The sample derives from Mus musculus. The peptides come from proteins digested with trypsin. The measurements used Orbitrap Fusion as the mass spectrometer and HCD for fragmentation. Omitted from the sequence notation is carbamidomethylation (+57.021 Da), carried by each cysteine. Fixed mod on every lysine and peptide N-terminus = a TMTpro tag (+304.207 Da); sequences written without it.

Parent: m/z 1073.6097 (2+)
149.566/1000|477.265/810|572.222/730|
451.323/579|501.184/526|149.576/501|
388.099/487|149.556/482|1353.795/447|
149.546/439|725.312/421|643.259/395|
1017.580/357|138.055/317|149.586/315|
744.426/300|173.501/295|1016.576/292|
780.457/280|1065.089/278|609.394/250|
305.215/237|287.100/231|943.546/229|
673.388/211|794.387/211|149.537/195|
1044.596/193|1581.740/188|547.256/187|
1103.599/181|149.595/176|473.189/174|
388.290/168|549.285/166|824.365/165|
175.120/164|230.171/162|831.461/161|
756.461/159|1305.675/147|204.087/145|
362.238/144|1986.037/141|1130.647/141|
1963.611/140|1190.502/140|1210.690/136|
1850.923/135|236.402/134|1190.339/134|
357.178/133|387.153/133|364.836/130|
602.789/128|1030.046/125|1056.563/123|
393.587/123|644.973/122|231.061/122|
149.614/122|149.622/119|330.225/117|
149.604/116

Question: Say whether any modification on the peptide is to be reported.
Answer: No reportable modification.

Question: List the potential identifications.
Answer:
1. GDPVASVLSPYFGTK: almost certain

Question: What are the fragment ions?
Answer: b2 (477.265), y1 (451.323), y6 iso1 (1017.580), b5 (744.426), y6 (1016.576), precursor-NH3++ (1065.089), y3 (609.394), whole tag (305.215), b4 (673.388), b6 (831.461), y4 (756.461), b1 (362.238), b9 (1130.647)

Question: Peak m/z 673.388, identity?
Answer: The peak at m/z 673.388 comes from b4, that is, the first 4 residues (GDPV), charge 1+.

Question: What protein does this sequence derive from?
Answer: Multiple inositol polyphosphate phosphatase 1 (Minpp1, Q9Z2L6), residues 36 to 50.